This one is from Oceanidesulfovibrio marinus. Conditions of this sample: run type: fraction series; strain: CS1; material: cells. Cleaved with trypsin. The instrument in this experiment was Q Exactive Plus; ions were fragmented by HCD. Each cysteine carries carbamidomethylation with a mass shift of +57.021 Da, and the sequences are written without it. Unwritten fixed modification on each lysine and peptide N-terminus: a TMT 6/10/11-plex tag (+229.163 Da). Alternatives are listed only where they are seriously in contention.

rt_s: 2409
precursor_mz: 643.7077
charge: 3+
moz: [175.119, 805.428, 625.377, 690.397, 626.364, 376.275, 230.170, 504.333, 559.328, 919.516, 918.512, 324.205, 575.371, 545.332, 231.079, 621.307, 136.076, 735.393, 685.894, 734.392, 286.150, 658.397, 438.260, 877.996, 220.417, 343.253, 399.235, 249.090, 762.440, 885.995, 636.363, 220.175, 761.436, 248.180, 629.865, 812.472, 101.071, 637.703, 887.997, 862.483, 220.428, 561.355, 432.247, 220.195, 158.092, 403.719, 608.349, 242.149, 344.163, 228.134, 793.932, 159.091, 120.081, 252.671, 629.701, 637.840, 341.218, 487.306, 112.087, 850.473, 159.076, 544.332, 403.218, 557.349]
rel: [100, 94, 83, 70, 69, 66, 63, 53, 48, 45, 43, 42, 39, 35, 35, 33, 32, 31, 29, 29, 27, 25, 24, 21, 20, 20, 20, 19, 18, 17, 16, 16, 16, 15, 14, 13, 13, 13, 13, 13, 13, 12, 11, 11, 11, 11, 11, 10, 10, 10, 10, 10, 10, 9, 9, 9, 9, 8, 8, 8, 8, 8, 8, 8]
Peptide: LTDVPGIELDKDR, confident
Formula: C79[13C]8H147N19[15N]2O27
Calculated mass: 1928.0984 Da
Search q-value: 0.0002
Neutral mass: 1928.101 Da
Assignments: 175.12: y1+, 230.17: intact tag, 559.33: b3+, 324.21: y3++, 685.89: y10++, 658.40: b4+, 438.26: y5++, 878.00: b12++, 343.25: b1+, 636.36: y9++, 812.47: b6+, 637.70: precursor-H2O+++, 158.09: y1-NH3+, 793.93: y12++, 112.09: Imm-R-NH3